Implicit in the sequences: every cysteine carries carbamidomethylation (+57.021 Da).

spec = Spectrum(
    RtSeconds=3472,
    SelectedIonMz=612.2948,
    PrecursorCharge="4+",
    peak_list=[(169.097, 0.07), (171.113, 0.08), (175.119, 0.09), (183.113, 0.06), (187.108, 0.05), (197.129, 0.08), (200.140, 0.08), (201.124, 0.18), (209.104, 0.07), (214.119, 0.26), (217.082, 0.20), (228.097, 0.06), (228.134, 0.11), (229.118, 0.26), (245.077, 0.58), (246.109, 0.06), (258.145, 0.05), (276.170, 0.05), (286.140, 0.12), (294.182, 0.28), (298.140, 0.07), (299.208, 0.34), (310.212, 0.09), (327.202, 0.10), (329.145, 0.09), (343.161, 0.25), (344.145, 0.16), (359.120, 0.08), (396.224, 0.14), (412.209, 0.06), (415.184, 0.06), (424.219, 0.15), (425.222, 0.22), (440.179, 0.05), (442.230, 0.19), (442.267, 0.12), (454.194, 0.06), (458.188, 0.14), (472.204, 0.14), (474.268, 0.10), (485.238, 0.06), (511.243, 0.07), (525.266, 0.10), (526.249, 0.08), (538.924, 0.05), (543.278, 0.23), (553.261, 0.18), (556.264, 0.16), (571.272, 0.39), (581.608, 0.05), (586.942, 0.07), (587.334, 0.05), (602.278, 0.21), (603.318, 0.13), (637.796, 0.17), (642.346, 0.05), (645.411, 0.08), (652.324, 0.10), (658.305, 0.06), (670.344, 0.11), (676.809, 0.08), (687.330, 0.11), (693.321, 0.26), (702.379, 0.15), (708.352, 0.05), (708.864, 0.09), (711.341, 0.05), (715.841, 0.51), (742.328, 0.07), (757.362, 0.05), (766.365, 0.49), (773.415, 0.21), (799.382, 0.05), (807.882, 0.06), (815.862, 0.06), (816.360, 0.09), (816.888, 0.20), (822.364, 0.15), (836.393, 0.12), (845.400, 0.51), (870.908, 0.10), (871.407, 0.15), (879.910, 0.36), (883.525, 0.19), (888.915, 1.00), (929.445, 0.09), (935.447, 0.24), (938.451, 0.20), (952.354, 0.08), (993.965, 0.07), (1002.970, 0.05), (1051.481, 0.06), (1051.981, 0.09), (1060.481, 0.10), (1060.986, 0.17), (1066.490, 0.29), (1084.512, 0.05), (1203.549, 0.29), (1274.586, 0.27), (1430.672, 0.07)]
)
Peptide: VGGIDEVSGTTGVAHMLEHMMFK (almost certain)
Formula: C105H168N28O33S3; Precursor error: +0.4 ppm; Intensity explained: 75%; Backbone bonds with an ion: 19 of 22; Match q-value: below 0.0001; Organism: Cupriavidus necator; Observed mass: 2445.150 Da; Order taken from the database: V1-G3, F22-K23
Fragment annotation:
294.182: y2
425.222: y3
556.264: y4
693.321: y5
822.364: y6
935.447: y7
1066.490: y8
1203.549: y9
602.278: y9²⁺
1274.586: y10
637.796: y10²⁺
687.330: y11²⁺
1430.672: y12
715.841: y12²⁺
766.365: y13²⁺
511.243: y13³⁺
816.888: y14²⁺
845.400: y15²⁺
888.915: y16²⁺
938.451: y17²⁺
1002.970: y18²⁺
1060.481: y19²⁺
214.119: b3
327.202: b4
442.230: b5
571.272: b6
670.344: b7
276.170: y2-H2O
807.882: y14-H2O²⁺
836.393: y15-H2O²⁺
879.910: y16-H2O²⁺
929.445: y17-H2O²⁺
993.965: y18-H2O²⁺
1051.481: y19-H2O²⁺
1051.981: y19-NH3²⁺
424.219: b5-H2O
553.261: b6-H2O
652.324: b7-H2O
299.208: a4
543.278: a6
642.346: a7
169.097: internal VS-H2O
171.113: internal GI
187.108: internal VS
201.124: internal ID-CO
209.104: internal AH
217.082: internal DE-CO
228.097: internal SGT-H2O
228.134: internal GGI
229.118: internal ID
245.077: internal DE
246.109: internal SGT
258.145: internal TGV
286.140: internal GID
343.161: internal GGID
344.145: internal DEV
415.184: internal GIDE
1060.986: y19²⁺+i
Apparently also in the isolation window: MSMNPFDEIAVEEAVR, 3+, precursor 613.29. Ions: y1 175.119, y4 474.268, y6 702.379, y7 773.415, b8 952.354

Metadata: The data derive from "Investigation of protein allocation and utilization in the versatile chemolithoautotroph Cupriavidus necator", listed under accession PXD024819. The sample comes from Cupriavidus necator H16. Recorded for this sample: strain: H16 (DSM 428); genome: GCA_000009285.2; material: whole cells; setting: chemostat steady state; medium: minimal medium, ammonium limitation (fructose carbon source); dilution rate: 0.25 per hour. Peptides were produced with trypsin as the protease. Instrument: Q Exactive HF, HCD.